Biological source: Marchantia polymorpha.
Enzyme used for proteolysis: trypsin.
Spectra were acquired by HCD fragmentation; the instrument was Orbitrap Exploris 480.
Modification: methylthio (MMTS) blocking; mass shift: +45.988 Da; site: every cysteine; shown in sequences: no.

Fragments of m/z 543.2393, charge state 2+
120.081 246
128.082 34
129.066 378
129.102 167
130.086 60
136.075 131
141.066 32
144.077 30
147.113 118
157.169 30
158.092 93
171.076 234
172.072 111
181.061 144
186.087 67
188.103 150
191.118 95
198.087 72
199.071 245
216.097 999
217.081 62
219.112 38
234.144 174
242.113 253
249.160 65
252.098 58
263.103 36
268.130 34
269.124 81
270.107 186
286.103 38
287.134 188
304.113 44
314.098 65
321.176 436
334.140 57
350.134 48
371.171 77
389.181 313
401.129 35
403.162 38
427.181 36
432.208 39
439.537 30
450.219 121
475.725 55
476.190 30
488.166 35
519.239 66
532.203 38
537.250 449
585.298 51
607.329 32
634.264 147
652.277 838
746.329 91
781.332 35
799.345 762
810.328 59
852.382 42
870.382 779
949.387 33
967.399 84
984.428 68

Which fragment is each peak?
b2 (216.10), y6 (652.28), y8 (870.38), y7 (799.35), y5 (537.25), y3 (321.18), imm. F (120.08), b2-NH3 (199.07), b3 (287.13), b3-NH3 (270.11), y2 (234.14), y1-H2O (129.10), a2 (188.10), y6-H2O (634.26), y4 (450.22), y1 (147.11), int(AF-CO) (191.12), int(NA-CO) (158.09), y9-NH3 (967.40), b3-H2O (269.12), b2-H2O (198.09), y9 (984.43), int(NA) (186.09), y5-H2O (519.24), int(SE) (217.08), y1-NH3 (130.09), int(AFD) (334.14), int(FDS) (350.13), int(SES) (304.11), y4-H2O (432.21), int(SES-H2O) (286.10), int(AF) (219.11), b5-NH3 (532.20), int(FD) (263.10), y8-NH3²⁺ (427.18), y7-H2O (781.33)

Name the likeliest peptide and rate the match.
TNAFDSESSK 99%